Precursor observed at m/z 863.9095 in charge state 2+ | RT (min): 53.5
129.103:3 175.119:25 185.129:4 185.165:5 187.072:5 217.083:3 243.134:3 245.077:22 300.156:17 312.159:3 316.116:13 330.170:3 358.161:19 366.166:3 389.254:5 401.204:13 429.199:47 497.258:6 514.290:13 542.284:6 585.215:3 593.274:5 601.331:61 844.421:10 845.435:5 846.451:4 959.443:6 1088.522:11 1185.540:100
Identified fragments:
| m/z | ion |
|---|---|
| 175.119 | y1 |
| 185.129 | b2 |
| 187.072 | internal-AD |
| 217.083 | internal-DE-CO |
| 243.134 | internal-EI |
| 245.077 | internal-DE |
| 300.156 | b3 |
| 316.116 | internal-ADE |
| 358.161 | internal-DEI |
| 389.254 | y3 |
| 401.204 | a4 |
| 429.199 | b4 |
| 514.290 | a5 |
| 542.284 | b5 |
| 585.215 | internal-PEDGAD |
| 593.274 | y11^2+ |
| 601.331 | y5 |
| 844.421 | y8 |
| 959.443 | y9 |
| 1185.540 | y11 |
Call: LADEIPEDGADPDLTR, 99%
Molecular formula: C72H115N19O30
Calculated mass: 1725.8057 Da
Bond coverage: 9 of 15
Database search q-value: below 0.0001
From protein: Leucine--tRNA ligase (leuS, A1B5Q5)
Position in protein: 678-693
Precursor neutral mass: 1725.804 Da
Residues the ladder does not order: L1-A2, P6-E7, G9-D11, P12-D13, L14-T15

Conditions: This one is from Paracoccus denitrificans PD1222. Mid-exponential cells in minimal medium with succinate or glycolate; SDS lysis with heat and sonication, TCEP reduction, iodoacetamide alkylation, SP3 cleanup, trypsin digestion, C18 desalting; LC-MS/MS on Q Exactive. The sample: strain: PD1222; material: cells; time: mid-exponential phase; extract: SDS lysate, tryptic peptides (SP3). Digest: trypsin. The mass spectrometer was Q Exactive.